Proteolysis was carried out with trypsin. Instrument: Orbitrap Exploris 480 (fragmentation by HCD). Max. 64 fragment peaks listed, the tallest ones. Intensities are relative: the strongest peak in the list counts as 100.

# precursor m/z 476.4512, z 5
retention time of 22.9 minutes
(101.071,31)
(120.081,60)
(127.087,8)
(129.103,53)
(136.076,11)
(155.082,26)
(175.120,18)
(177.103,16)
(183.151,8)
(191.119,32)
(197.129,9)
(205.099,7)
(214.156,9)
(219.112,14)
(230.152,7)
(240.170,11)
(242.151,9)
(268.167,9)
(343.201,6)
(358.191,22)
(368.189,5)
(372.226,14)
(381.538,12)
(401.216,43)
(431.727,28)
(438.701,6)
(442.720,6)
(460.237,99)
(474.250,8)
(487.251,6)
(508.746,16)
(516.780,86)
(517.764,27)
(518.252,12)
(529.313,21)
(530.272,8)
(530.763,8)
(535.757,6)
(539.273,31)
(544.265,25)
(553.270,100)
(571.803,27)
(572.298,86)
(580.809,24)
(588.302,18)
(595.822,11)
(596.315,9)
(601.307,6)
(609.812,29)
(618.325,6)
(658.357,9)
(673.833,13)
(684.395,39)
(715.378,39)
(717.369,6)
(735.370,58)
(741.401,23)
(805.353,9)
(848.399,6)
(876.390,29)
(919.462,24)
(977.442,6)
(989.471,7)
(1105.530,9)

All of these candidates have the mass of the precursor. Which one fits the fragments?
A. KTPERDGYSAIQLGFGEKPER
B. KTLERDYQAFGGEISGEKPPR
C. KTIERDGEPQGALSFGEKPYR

KTPERDGYSAIQLGFGEKPER, option A. Matched fragment ions of the b and y series: 16 for A, 4 for B and 3 for C.

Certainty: very strong
Identified fragments: 175.120 is y1; 401.216 is y3; 529.313 is y4; 658.357 is y5; 715.378 is y6; 358.191 is y6++; 431.727 is y7++; 919.462 is y8; 460.237 is y8++; 516.780 is y9++; 580.809 is y10++; 230.152 is b2; 1105.530 is b10; 553.270 is b10++; 609.812 is b11++; 735.370 is b20+++; 571.803 is y10-H2O++; 572.298 is y10-NH3++; 508.746 is b9-H2O++; 544.265 is b10-H2O++; 177.103 is int. GF-CO; 205.099 is int. GF; 214.156 is int. IQ-CO; 242.151 is int. IQ; 101.071 is Imm-Q; 120.081 is Imm-F; 136.076 is Imm-Y